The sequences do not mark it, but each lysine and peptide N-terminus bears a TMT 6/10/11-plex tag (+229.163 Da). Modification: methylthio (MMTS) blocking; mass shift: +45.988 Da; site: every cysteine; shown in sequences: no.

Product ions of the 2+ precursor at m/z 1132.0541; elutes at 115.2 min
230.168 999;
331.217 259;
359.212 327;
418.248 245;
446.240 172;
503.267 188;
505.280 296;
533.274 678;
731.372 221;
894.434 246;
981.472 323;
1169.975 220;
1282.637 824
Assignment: ESSPTYSPGFSDSTSGAK
Probability: 0.90
Mass error: -5.4 ppm; Cleavages seen: 6 of 17; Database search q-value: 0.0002; Protein: Microtubule-associated protein 1B (Map1b, P15205); Protein positions: 1784-1801; Protein's organism: Rattus norvegicus; Neutral mass: 2262.094 Da
Annotated peaks: 230.168 [cleaved tag], 331.217 [a1], 359.212 [b1], 418.248 [a2], 446.240 [b2], 505.280 [a3], 533.274 [b3], 731.372 [b5], 894.434 [b6], 981.472 [b7]

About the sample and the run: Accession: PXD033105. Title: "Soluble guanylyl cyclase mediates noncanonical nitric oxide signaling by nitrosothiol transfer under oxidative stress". Species listed for the study: Mus musculus and Rattus norvegicus. The study asks how soluble guanylyl cyclase (GC1) alpha subunit transfers nitrosothiols to other proteins (transnitrosation) under oxidative stress, including to oxidized thioredoxin 1 and RhoA. Cysteine S-nitrosation targets were identified by TMT-labelled quantitative proteomics with biotin-switch enrichment of modified peptides. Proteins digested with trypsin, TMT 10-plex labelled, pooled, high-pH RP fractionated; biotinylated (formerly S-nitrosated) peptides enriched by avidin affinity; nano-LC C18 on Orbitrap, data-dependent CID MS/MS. The digesting enzyme was trypsin. Mass spectrometer: Q Exactive HF.